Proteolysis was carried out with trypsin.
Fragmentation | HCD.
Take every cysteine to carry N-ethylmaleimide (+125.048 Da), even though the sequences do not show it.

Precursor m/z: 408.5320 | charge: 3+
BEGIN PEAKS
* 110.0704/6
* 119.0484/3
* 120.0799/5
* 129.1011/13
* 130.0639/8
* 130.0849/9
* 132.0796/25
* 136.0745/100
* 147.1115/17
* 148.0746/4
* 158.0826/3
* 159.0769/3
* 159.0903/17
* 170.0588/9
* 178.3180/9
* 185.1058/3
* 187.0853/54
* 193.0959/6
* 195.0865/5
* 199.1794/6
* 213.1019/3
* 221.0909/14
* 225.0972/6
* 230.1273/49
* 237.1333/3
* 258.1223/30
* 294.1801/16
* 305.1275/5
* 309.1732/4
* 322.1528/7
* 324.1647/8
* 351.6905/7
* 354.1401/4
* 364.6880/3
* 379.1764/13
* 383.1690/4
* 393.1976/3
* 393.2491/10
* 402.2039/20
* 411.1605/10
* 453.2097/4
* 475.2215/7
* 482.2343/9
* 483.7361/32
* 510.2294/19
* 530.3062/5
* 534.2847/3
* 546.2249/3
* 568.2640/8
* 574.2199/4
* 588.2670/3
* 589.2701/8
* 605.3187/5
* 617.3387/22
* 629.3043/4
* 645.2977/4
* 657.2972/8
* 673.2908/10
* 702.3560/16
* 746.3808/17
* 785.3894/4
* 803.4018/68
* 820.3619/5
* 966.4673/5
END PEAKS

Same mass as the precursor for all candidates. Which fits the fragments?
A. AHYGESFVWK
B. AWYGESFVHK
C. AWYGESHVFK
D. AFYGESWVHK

Result: C, AWYGESHVFK. Count of matched b and y ions: 1 for A, 10 for B, 12 for C and 3 for D.

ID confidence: high, 99%
Annotation:
m/z 110.0704: imm. H
m/z 120.0799: imm. F
m/z 129.1011: y1-H2O+
m/z 130.0849: y1-NH3+
m/z 136.0745: imm. Y
m/z 147.1115: y1+
m/z 159.0903: imm. W
m/z 193.0959: internal YG-CO
m/z 221.0909: internal YG
m/z 225.0972: internal SH
m/z 230.1273: a2+
m/z 237.1333: internal HV
m/z 258.1223: b2+
m/z 294.1801: y2+
m/z 309.1732: y5++
m/z 324.1647: internal SHV
m/z 354.1401: internal ESH
m/z 364.6880: y6-H2O++
m/z 393.2491: y3+
m/z 402.2039: y7++
m/z 411.1605: internal GESH
m/z 453.2097: internal ESHV
m/z 475.2215: y8-NH3++
m/z 483.7361: y8++
m/z 530.3062: y4+
m/z 568.2640: y9-NH3++
m/z 617.3387: y5+
m/z 746.3808: y6+
m/z 785.3894: y7-H2O+
m/z 803.4018: y7+
m/z 966.4673: y8+